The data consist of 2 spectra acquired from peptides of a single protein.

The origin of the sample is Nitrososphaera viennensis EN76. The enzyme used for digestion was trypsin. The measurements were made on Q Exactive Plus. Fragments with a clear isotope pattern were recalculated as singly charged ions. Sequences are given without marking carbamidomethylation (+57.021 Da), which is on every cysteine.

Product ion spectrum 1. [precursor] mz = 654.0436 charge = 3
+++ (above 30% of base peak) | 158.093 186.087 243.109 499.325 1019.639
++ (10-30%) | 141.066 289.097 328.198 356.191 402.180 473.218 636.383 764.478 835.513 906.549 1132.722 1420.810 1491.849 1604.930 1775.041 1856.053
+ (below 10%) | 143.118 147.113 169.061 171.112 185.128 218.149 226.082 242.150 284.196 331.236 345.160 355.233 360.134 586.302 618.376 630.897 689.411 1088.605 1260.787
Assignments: 147.113 [y1 +K] | 218.149 [y2 +A] | 331.236 [y3 +I] | 499.325 [y5 +PA] | 636.383 [y6 +H] | 764.478 [y7 +K] | 835.513 [y8 +A] | 906.549 [y9 +A] | 1019.639 [y10 +L] | 1132.722 [y11 +I] | 1260.787 [y12 +Q] | 630.897 [y12++] | 1420.810 [y13 +C] | 1491.849 [y14 +A] | 1604.930 [y15 +L] | 1775.041 [y17 +GI] | 186.087 [b2 +NA] | 243.109 [b3 +G] | 356.191 [b4 +I] | 169.061 [b2-NH3] | 226.082 [b3-NH3] | 158.093 [a2] | 328.198 [a4] | 143.118 [int(GI-CO)] | 171.112 [int(GI)] | 185.128 [int(LA)] | 242.150 [int(QI)] | 284.196 [int(GIL)] | 289.097 [int(CQ)] | 345.160 [int(LAC)] | 355.233 [int(QIL)] | 360.134 [int(ACQ)] | 402.180 [int(CQI)] | 473.218 [int(LACQ)]
Top candidate: NAGILACQILAAKHPAIAK [near certain]

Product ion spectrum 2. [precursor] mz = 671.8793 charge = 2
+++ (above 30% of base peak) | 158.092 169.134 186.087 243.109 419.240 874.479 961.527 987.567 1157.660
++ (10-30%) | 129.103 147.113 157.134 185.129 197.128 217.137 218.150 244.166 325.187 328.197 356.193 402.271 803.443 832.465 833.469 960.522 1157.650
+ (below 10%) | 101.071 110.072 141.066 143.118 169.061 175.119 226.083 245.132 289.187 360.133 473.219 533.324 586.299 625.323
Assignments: 147.113 [y1 +K] | 218.150 [y2 +A] | 289.187 [y3 +A] | 402.271 [y4 +L] | 803.443 [y7 +CQI] | 874.479 [y8 +A] | 987.567 [y9 +L] | 1157.660 [y11 +GI] | 186.087 [b2 +NA] | 243.109 [b3 +G] | 356.193 [b4 +I] | 129.103 [y1-H2O] | 169.061 [b2-NH3] | 226.083 [b3-NH3] | 158.092 [a2] | 328.197 [a4] | 157.134 [int(LA-CO)] | 185.129 [int(LA)] | 360.133 [int(ACQ)] | 473.219 [int(LACQ)] | 101.071 [Imm-Q]
Top candidate: NAGILACQILAAK [near certain]

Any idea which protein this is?
N5-carboxyaminoimidazole ribonucleotide mutase (purE1, A0A060HNC4).

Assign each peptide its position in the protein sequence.
NAGILACQILAAK (122-134), NAGILACQILAAKHPAIAK (122-140).

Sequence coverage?
11% of the sequence (19 out of 172 residues).